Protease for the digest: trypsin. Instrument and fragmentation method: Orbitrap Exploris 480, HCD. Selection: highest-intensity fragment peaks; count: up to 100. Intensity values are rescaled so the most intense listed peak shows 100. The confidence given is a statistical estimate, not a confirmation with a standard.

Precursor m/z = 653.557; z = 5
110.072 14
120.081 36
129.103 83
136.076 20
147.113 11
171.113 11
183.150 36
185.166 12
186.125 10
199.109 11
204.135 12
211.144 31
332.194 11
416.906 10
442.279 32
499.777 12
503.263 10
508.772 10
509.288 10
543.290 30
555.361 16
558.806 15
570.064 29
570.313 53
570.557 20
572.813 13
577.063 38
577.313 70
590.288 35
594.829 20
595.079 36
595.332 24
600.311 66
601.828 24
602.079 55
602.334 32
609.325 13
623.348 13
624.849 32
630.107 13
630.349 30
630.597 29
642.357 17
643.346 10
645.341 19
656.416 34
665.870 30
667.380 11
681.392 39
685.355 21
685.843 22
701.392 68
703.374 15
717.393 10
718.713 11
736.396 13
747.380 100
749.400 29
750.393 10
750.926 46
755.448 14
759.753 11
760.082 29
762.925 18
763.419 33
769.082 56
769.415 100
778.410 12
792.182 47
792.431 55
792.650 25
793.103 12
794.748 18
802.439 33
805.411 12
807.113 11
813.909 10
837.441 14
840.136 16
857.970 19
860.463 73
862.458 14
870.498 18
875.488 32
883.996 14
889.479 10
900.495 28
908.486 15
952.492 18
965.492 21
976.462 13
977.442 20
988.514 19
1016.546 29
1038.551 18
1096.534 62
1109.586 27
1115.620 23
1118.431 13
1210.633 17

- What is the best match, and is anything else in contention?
  VGDKEILKDIHLYIEKGESHVLFGPNGAGK
Estimated probability: 99%

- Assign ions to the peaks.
  110.072 is immonium H | 120.081 is immonium F | 129.103 is a2 | 136.076 is immonium Y | 147.113 is y1 | 186.125 is y2-H2O | 204.135 is y2 | 332.194 is y4 | 416.906 is b11^3 | 499.777 is b9^2 | 543.290 is y6 | 600.311 is y7 | 624.849 is b11^2 | 642.357 is b6 | 681.392 is b12^2 | 685.355 is y14^2 | 747.380 is y8 | 749.400 is y15^2 | 762.925 is b13^2 | 763.419 is b13^2+i | 769.082 is b20^3 | 769.415 is b20^3+i | 805.411 is y16-NH3^2 | 813.909 is y16^2 | 860.463 is y9 | 875.488 is b15-NH3^2 | 883.996 is b15^2

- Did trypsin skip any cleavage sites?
  3; cleavage was missed after K4, K8 and K16.

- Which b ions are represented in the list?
  b6, b9, b11, b12, b13, b15 and b20.